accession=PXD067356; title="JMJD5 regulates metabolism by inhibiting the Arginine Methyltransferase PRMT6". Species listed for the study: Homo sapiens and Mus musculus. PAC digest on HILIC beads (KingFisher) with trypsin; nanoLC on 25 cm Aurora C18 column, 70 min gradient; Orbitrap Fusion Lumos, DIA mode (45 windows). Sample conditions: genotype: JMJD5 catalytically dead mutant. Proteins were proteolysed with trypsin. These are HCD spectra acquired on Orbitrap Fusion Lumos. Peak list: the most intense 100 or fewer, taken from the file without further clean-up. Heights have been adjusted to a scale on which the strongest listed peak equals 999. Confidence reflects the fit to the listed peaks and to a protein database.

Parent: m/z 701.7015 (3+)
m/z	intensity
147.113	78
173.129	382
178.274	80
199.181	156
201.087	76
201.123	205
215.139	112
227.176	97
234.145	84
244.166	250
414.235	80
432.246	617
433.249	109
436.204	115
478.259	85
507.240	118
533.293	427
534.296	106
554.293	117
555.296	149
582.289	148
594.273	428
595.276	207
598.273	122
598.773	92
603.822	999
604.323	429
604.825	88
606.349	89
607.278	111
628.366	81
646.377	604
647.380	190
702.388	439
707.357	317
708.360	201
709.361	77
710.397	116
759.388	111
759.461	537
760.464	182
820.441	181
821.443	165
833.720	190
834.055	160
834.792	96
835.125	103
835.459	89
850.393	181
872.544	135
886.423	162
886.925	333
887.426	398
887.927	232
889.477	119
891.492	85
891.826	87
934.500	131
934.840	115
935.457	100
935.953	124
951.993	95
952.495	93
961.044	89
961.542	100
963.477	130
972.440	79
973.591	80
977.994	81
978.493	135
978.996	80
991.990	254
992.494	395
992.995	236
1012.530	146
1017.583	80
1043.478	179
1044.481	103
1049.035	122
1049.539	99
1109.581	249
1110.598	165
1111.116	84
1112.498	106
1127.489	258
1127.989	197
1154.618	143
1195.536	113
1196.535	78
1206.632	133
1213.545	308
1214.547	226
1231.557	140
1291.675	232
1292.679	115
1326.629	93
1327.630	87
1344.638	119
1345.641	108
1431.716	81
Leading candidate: SLLYDHENASTLILTPTSK
Assignment confidence: 0.99
Elemental formula: C93H151N23O32
Mass error: -3.3 ppm
Intensity explained: 32%
Bond coverage: 11 of 18
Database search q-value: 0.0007
Protein: Breast cancer type 2 susceptibility protein (BRCA2, P51587)
Residues whose order the peaks leave open: S1-L2, L3-N8, P16-T17
Fragment matches:
ion	m/z
y4	432.25
y6	646.38
y7	759.46
y5	533.29
a2	173.13
b11-H2O	1213.55
b11-H2O iso1	1214.55
b2	201.12
y6 iso1	647.38
y7 iso1	760.46
b9	1043.48
b11	1231.56
y8	872.54
b12	1344.64
b11-H2O++	607.28
y4 iso1	433.25
b12 iso1	1345.64
b10-H2O	1112.50
y5 iso1	534.30
b9 iso1	1044.48
y17++	951.99
b12-H2O	1326.63
y17++ iso1	952.50
b12-H2O iso1	1327.63
y2	234.15
y6-H2O	628.37
y4-H2O	414.24
y9	973.59
b8	972.44
y1	147.11
Likely interfering peptide: LPGHAGSINEVAFHPDEPIIISASSDK [z=4] - y4 436.20, y5 507.24, y6 594.27, y7 707.36, y8 820.44